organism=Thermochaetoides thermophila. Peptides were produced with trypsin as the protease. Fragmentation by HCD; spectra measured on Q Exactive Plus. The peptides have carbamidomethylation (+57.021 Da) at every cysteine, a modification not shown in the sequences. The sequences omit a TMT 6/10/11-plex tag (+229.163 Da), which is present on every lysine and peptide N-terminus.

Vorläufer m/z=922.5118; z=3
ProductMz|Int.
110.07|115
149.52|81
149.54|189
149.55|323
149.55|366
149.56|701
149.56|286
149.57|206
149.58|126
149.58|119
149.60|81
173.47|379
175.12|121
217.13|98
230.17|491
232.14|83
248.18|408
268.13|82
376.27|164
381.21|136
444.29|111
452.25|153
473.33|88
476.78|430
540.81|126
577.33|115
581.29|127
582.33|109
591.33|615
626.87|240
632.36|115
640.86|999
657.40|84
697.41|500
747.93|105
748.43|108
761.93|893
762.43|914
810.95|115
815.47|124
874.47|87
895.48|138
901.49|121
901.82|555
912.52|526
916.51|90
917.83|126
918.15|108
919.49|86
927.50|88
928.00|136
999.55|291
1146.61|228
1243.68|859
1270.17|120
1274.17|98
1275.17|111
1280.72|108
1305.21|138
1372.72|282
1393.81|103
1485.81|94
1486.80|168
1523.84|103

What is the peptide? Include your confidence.
SYKDQTVIEPFSPGTNVIVGR
Confidence in the match: confident, 99%
Alternatives: none close

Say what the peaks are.
175.12,y1
230.17,whole tag
232.14,y2
444.29,y4
476.78,b4(2+)
540.81,b5(2+)
582.33,b6-H2O(2+)
591.33,b6(2+)
640.86,b7(2+)
657.40,y6
697.41,b8(2+)
761.93,b9(2+)
762.43,b9(2+) isotope
815.47,y8
912.52,y9
916.51,precursor-H2O(3+)
927.50,b12(2+)
928.00,b12(2+) isotope
999.55,y10
1243.68,y12
1280.72,b7
1372.72,y13
1393.81,b8
1485.81,y14

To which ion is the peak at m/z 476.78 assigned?
The ion at m/z 476.78 is b4(2+), corresponding to the first 4 residues (SYKD), charge 2+.